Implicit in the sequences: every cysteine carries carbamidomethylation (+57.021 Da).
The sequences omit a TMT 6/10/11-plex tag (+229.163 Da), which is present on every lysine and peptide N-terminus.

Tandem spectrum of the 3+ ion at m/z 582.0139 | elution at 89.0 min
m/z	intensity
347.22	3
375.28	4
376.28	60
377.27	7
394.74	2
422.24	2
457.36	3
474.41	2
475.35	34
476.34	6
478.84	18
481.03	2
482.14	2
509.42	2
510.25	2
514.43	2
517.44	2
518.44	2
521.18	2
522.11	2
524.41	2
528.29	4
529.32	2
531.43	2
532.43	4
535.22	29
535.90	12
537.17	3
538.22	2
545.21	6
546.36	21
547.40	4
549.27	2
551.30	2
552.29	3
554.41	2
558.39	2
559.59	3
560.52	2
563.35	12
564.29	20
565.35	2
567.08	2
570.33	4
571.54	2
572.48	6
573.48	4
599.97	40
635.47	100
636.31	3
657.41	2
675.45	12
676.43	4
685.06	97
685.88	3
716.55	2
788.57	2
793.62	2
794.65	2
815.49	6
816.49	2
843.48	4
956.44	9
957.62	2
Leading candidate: AGGVAEEIIEAVK
Match confidence: 99%
Share of listed intensity explained: 75%
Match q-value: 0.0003
Measured neutral mass: 1743.020 Da
Order not fixed by the main ion series: A1-E7
Identified fragments:
347.22	3	unassigned
375.28	4	unassigned
376.28	60	y1
377.27	7	y1 M+1
394.74	2	unassigned
422.24	2	b7++
457.36	3	y2-H2O
474.41	2	unassigned
475.35	34	y2
476.34	6	y2 M+1
478.84	18	b8++
481.03	2	unassigned
482.14	2	unassigned
509.42	2	unassigned
510.25	2	unassigned
514.43	2	unassigned
517.44	2	unassigned
518.44	2	unassigned
521.18	2	unassigned
522.11	2	unassigned
524.41	2	unassigned
528.29	4	unassigned
529.32	2	unassigned
531.43	2	unassigned
532.43	4	unassigned
535.22	29	b9++
535.90	12	unassigned
537.17	3	unassigned
538.22	2	unassigned
545.21	6	unassigned
546.36	21	y3
547.40	4	y3 M+1
549.27	2	unassigned
551.30	2	unassigned
552.29	3	unassigned
554.41	2	unassigned
558.39	2	unassigned
559.59	3	unassigned
560.52	2	unassigned
563.35	12	unassigned
564.29	20	unassigned
565.35	2	unassigned
567.08	2	unassigned
570.33	4	unassigned
571.54	2	unassigned
572.48	6	unassigned
573.48	4	unassigned
599.97	40	b10++
635.47	100	b11++
636.31	3	unassigned
657.41	2	y4-H2O
675.45	12	y4
676.43	4	y4 M+1
685.06	97	b12++
685.88	3	unassigned
716.55	2	unassigned
788.57	2	y5
793.62	2	unassigned
794.65	2	unassigned
815.49	6	unassigned
816.49	2	unassigned
843.48	4	b7
956.44	9	b8
957.62	2	b8 M+1

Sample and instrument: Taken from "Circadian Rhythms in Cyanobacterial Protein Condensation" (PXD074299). The origin of the sample is Synechococcus elongatus PCC 7942 = FACHB-805. Experimental condition: strain: PCC 7942; time: dawn; extract: insoluble pellet fraction. Protease: trypsin. Instrument used: Orbitrap Fusion Lumos. Fragmentation used: CID. The fragment scans are low resolution (about ±0.5 m/z).